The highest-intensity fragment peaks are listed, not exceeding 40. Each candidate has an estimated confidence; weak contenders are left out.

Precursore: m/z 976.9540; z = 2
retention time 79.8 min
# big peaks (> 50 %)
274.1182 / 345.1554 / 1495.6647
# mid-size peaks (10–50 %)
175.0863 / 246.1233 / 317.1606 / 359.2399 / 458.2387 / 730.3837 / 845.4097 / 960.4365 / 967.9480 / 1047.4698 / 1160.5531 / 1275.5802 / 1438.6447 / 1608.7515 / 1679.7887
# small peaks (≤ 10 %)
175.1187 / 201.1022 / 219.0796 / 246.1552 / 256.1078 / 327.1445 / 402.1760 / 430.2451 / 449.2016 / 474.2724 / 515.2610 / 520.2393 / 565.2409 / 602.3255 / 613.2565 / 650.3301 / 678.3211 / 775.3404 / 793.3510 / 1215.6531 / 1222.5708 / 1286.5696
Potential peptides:
* W[Oxidation]AALGYDISDDQQDIAR (prob. 75%)
* another sequence or form (prob. 25%)
Observed mass: 1951.893 Da
Peaks accounted for: 274.1182 b2, 1495.6647 y13, 345.1554 b3, 1047.4698 y9, 1275.5802 y11, 246.1233 a2, 1160.5531 y10, 1608.7515 y14, 175.0863 a1, 1438.6447 y12, 730.3837 y6, 317.1606 a3, 967.9480 parent-H2O^2+, 458.2387 b4, 359.2399 y3, 845.4097 y7, 1679.7887 y15, 960.4365 y8, 175.1187 y1, 246.1552 y2, 793.3510 b7, 327.1445 b3-H2O, 515.2610 b5, 430.2451 a4, 256.1078 b2-H2O, 775.3404 b7-H2O, 678.3211 b6, 650.3301 a6, 449.2016 LGYD internal, 602.3255 y5

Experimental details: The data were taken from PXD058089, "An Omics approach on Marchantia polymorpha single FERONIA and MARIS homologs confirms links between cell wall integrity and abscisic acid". Sample organism: Marchantia polymorpha. The sample: run type: fraction series; material: thallus with rhizoids; pooled conditions: Tak-1, Tak-2, Mpfer-1, Mpmri-1; extract: strong cation exchange fractionation; fraction: SCX fraction 5. Digestion of the proteins employed trypsin. Run on Q Exactive Plus, fragmented with HCD.